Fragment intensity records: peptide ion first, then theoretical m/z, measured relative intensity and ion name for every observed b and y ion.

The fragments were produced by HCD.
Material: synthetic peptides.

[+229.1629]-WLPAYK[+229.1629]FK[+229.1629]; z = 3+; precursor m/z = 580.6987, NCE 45
376.276; 340 "y1" | 416.250; 1000 "b1" | 440.805; 30 "y3(2+)" | 522.336; 100 "y4(2+)" | 523.344; 390 "y2" |
529.334; 450 "b2" | 557.855; 50 "y5(2+)" | 606.381; 350 "y6(2+)" | 609.376; 20 "b6(2+)" | 626.386; 30 "b3" |
662.923; 80 "y7(2+)" | 697.423; 90 "b4" | 860.487; 40 "b5" | 880.602; 60 "y3" | 1043.665; 50 "y4" |
1114.703; 50 "y5" | 1211.755; 150 "y6"

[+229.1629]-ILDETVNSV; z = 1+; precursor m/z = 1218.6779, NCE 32
205.118; 10 "y2" | 319.161; 20 "y3" | 343.254; 540 "b1" | 456.338; 350 "b2" | 571.365; 1000 "b3" |
700.408; 640 "b4" | 801.456; 860 "b5" | 900.524; 450 "b6" | 1014.567; 320 "b7" | 1101.599; 160 "b8"

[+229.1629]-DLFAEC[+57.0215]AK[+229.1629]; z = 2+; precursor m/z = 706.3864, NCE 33
345.197; 1000 "b1" | 376.276; 700 "y1" | 447.313; 450 "y2" | 458.281; 750 "b2" | 605.350; 710 "b3" |
607.344; 560 "y3" | 676.387; 520 "b4" | 736.386; 900 "y4" | 805.429; 600 "b5" | 807.423; 700 "y5" |
954.492; 760 "y6" | 965.460; 290 "b6" | 1036.497; 280 "b7" | 1067.576; 470 "y7"